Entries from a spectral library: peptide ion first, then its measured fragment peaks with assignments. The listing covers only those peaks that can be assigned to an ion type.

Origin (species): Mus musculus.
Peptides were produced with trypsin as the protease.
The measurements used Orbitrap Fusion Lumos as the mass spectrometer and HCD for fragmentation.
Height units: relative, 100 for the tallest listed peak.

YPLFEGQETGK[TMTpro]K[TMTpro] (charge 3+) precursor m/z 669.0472
```text
ion 120.0809: 13 = imm F;
ion 136.0759: 40 = imm Y;
ion 183.1494: 51 = int. PL-CO;
ion 186.0873: 10 = int. GQ;
ion 211.1444: 46 = int. PL;
ion 233.1288: 52 = a2;
ion 261.1238: 60 = b2;
ion 277.1189: 11 = int. FE;
ion 305.2147: 19 = whole tag;
ion 356.1974: 11 = b3-H2O;
ion 358.2130: 28 = int. PLF;
ion 374.2078: 24 = b3;
ion 451.3205: 53 = y1;
ion 470.8257: 26 = y3²⁺;
ion 487.2566: 16 = int. PLFE;
ion 493.2822: 14 = a4;
ion 521.2806: 13 = b4;
ion 521.3495: 45 = y4²⁺;
ion 585.8716: 38 = y5²⁺;
ion 614.6932: 19 = y11³⁺;
ion 649.9007: 16 = y6²⁺;
ion 678.4117: 100 = y7²⁺;
ion 733.9269: 16 = y8-H2O²⁺;
ion 742.9334: 67 = y8²⁺;
ion 816.4678: 85 = y9²⁺;
ion 873.0098: 35 = y10²⁺
```
Probability: 0.99

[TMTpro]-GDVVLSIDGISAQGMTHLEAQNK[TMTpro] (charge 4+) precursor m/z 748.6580
```text
ion 110.0713: 6 = imm H;
ion 173.1288: 14 = int. LS-CO;
ion 183.1129: 7 = int. LS-H2O;
ion 201.1234: 10 = int. LS;
ion 258.1454: 4 = int. GIS;
ion 286.1401: 7 = int. IDG;
ion 305.2150: 9 = whole tag;
ion 316.1499: 9 = int. SID;
ion 373.1699: 5 = int. SIDG;
ion 451.3209: 26 = y1;
ion 477.2634: 20 = b2;
ion 565.3646: 24 = y2;
ion 572.3270: 7 = y7²⁺;
ion 576.3323: 55 = b3;
ion 622.8505: 5 = y8²⁺;
ion 647.4062: 6 = a4;
ion 675.4008: 100 = b4;
ion 693.4211: 9 = y3;
ion 716.8809: 10 = y10²⁺;
ion 764.4590: 20 = y4;
ion 771.9094: 4 = y11-H2O²⁺;
ion 772.4042: 9 = y11-NH3²⁺;
ion 780.9144: 5 = y11²⁺;
ion 788.4849: 39 = b5;
ion 816.4296: 8 = y12²⁺;
ion 857.5060: 44 = b6-H2O;
ion 859.9451: 32 = y13²⁺;
ion 875.5168: 27 = b6;
ion 893.5028: 25 = y5;
ion 916.4904: 4 = y14²⁺;
ion 935.9990: 4 = y15-H2O²⁺;
ion 944.9993: 7 = y15²⁺;
ion 970.5874: 6 = b7-H2O;
ion 1002.5138: 16 = y16²⁺;
ion 1006.5842: 15 = y6;
ion 1103.6295: 6 = b8;
ion 1160.6481: 15 = b9;
ion 1244.6885: 6 = y8
```
Probability: 0.99

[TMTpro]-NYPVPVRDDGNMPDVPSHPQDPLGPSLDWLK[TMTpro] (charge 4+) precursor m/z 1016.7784
```text
ion 110.0714: 37 = imm H;
ion 159.0916: 5 = imm W;
ion 213.0867: 7 = int. PD;
ion 226.1187: 9 = int. PQ;
ion 304.1411: 10 = int. PSH-H2O;
ion 305.2149: 7 = whole tag;
ion 322.1509: 6 = int. PSH;
ion 341.1454: 32 = int. PQD;
ion 419.2578: 15 = b1;
ion 451.3202: 58 = y1;
ion 554.3268: 7 = a2;
ion 564.4050: 25 = y2;
ion 582.3199: 23 = b2;
ion 608.3048: 5 = int. PQDPLG;
ion 662.2906: 12 = int. PSHPQD;
ion 680.8611: 22 = b9²⁺;
ion 715.4230: 9 = y10²⁺;
ion 750.4870: 37 = y3;
ion 766.3962: 14 = b11²⁺;
ion 778.4467: 17 = b4;
ion 831.9143: 20 = b12²⁺;
ion 840.7513: 6 = b20³⁺;
ion 865.5098: 25 = y4;
ion 879.0927: 18 = b21³⁺;
ion 879.4241: 33 = b21³⁺ M+1;
ion 885.4893: 8 = y13²⁺;
ion 929.4422: 9 = b14-NH3²⁺;
ion 937.9559: 100 = b14²⁺;
ion 954.0120: 5 = y14²⁺;
ion 978.5953: 11 = y5;
ion 987.4894: 44 = b15²⁺;
ion 1070.5194: 10 = b17-H2O²⁺;
ion 1079.5303: 15 = b17²⁺;
ion 1095.5970: 6 = y17²⁺;
ion 1139.0531: 5 = b18-H2O²⁺;
ion 1139.5524: 9 = b18-NH3²⁺;
ion 1148.0558: 10 = b18²⁺;
ion 1162.6759: 19 = y7;
ion 1219.7015: 21 = y8;
ion 1318.1255: 9 = b21²⁺;
ion 1360.7196: 5 = b9;
ion 1429.8351: 19 = y10;
ion 1662.8186: 6 = b12;
ion 1874.9058: 8 = b14
```
Probability: 0.99

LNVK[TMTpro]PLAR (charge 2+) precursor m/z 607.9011
```text
ion 175.1191: 100 = y1;
ion 228.1345: 45 = b2;
ion 229.1303: 10 = y2-NH3;
ion 246.1566: 10 = y2;
ion 282.1816: 25 = int. PLA;
ion 305.2148: 51 = whole tag;
ion 439.2671: 58 = y4-NH3;
ion 456.2938: 83 = y4;
ion 494.3361: 24 = y6²⁺;
ion 551.3582: 34 = y7²⁺;
ion 599.3882: 26 = precursor-NH3²⁺;
ion 646.4212: 15 = int. NVK[TMTpro];
ion 731.5122: 20 = a4;
ion 759.5058: 74 = b4;
ion 888.5988: 18 = y5;
ion 969.6458: 13 = b6
```
Probability: 0.99